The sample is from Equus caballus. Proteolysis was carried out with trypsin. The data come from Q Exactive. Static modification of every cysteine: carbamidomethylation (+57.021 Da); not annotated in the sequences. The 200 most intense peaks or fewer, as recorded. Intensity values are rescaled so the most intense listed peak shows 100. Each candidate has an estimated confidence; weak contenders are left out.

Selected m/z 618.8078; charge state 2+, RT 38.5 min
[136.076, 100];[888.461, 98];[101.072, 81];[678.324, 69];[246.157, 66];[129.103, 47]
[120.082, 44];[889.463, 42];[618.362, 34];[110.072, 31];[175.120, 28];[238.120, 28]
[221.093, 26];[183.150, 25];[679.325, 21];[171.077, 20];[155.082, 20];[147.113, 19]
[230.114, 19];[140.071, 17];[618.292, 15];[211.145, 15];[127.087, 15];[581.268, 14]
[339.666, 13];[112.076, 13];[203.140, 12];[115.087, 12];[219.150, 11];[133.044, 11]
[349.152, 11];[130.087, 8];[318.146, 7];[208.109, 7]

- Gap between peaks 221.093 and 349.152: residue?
  A gap of 128.059 fits glutamine (Q), residue mass 128.059.

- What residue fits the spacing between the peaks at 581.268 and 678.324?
  The peaks are 97.056 apart, matching proline (P) with residue mass 97.053.

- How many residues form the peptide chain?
  Its length is 11 residues.

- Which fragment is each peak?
  - y1 +R, 175.120
- y2 +A, 246.157
- y5 +GYD, 581.268
- y6 +P, 678.324
- y6^2+, 339.666
- y8 +PL, 888.461
- b2 +YG, 221.093
- b3 +Q, 349.152
- internal-PG-28, 127.087
- internal-PG, 155.082
- internal-PL-28, 183.150
- internal-PL, 211.145
- internal-PGY, 318.146
- imm. Q, 101.072
- imm. Y, 136.076
- y6 13C, 679.325
- y8 13C, 889.463

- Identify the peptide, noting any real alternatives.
  YGQPLPGYDAR [0.99]